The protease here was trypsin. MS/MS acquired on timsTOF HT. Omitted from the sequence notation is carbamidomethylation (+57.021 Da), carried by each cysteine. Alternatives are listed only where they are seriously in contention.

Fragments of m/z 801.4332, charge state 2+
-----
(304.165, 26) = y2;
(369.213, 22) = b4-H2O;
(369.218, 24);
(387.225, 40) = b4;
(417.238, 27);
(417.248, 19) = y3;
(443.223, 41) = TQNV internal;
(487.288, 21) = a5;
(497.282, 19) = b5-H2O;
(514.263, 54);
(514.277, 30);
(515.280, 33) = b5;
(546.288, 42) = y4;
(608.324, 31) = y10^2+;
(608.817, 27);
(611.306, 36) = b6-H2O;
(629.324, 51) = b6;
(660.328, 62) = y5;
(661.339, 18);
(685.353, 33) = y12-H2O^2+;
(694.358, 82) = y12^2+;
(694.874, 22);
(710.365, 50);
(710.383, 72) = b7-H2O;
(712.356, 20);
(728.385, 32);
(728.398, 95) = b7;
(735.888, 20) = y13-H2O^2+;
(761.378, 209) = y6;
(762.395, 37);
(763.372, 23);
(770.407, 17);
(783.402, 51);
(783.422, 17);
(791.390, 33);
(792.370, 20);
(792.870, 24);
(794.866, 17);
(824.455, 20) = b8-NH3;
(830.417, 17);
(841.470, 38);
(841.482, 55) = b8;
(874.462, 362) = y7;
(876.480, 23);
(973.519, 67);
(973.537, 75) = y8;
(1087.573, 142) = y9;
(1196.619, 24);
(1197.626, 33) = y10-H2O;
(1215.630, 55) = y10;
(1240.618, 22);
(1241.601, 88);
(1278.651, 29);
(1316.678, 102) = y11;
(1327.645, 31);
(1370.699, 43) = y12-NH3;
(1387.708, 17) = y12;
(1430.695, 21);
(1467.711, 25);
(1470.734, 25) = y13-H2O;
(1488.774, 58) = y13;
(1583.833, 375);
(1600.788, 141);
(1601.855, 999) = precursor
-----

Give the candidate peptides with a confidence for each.
- LTATQNVITNELER 99%

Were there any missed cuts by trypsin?
Missed sites: 0.